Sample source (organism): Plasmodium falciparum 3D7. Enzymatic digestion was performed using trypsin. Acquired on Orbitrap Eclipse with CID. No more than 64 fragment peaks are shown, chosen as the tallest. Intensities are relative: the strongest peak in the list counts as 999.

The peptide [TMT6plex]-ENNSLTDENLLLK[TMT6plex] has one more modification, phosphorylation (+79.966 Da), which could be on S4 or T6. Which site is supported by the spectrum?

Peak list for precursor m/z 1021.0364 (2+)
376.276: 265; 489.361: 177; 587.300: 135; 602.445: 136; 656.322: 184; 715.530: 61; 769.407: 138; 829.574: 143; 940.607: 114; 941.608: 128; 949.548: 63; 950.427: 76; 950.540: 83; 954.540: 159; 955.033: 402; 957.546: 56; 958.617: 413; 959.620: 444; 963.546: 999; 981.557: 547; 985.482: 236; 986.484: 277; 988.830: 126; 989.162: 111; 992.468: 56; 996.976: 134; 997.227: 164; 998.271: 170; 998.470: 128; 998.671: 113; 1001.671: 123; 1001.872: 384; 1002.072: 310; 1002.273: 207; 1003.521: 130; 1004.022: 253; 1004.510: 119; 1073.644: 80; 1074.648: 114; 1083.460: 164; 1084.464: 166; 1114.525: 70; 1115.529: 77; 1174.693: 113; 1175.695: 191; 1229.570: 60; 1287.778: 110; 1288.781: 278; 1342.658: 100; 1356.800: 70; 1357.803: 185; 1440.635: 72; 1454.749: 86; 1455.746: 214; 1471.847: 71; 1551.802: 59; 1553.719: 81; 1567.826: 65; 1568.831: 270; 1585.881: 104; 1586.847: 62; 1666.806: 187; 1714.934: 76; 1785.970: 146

Placement on S4 fits y8 at 1174.693 and y9 at 1287.778; placement on T6 does not. The location is S4: [TMT6plex]-ENNS[Phospho]LTDENLLLK[TMT6plex].

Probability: 99%
Assignments: y6 isotope = 959.620; y6 = 958.617; b7-H3PO4 isotope = 986.484; y11 = 1568.831; y1 = 376.276; b7-H3PO4 = 985.482; b4-H3PO4 = 656.322; y2 = 489.361; b7 isotope = 1084.464; b7 = 1083.460; y5 = 829.574; b5-H3PO4 = 769.407; y3 = 602.445; b3 = 587.300; y6-H2O isotope = 941.608; y6-H2O = 940.607; y8 = 1174.693; y9 = 1287.778; y7 = 1073.644; b8-H3PO4 isotope = 1115.529; b6-H2O = 950.427; y10-H3PO4 = 1356.800; b8-H3PO4 = 1114.525; b12-H3PO4 = 1567.826; y4 = 715.530; y11-NH3 = 1551.802